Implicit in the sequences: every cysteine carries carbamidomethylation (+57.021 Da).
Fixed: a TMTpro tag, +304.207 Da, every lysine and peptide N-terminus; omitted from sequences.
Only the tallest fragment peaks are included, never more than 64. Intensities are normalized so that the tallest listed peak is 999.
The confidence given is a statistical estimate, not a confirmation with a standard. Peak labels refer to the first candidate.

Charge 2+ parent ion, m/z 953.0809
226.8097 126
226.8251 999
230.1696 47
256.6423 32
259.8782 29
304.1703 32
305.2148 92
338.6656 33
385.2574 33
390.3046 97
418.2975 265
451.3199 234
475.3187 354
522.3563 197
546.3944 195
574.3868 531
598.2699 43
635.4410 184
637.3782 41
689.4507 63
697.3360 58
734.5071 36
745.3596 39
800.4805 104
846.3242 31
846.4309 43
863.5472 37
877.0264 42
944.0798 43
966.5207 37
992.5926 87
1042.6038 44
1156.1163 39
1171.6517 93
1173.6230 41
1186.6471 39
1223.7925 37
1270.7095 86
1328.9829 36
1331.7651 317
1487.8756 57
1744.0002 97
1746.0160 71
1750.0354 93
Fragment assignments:
mz,ion
305.2148,intact tag
390.3046,a1
418.2975,b1
451.3199,y1
475.3187,b2
522.3563,y2
546.3944,a3
574.3868,b3
598.2699,int PEIEE
635.4410,y3
697.3360,int PEIEEV
734.5071,y4
800.4805,b5
863.5472,y5
944.0798,prec-H2O++
992.5926,y6
1042.6038,b7
1171.6517,b8
1270.7095,b9
1331.7651,y9
1487.8756,y11
Candidates:
  IGVPEIEEVIAK [almost certain, 99%]
Formula: C75[13C]14H151N15[15N]4O25; Calculated mass: 1904.1480 Da; Precursor error: -0.4 ppm; Bond coverage: 10 of 11; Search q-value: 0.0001; Precursor neutral mass: 1904.147 Da

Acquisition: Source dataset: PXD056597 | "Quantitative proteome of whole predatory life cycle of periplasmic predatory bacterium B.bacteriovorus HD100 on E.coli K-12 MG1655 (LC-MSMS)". Derived from Bdellovibrio bacteriovorus HD100. Recorded for this sample: strain: HD100 and K-12 MG1655; material: cell pellet; genotype: wild type; medium: Ca/HEPES buffer. The digest was prepared with trypsin. The spectra were recorded on Orbitrap Fusion Lumos.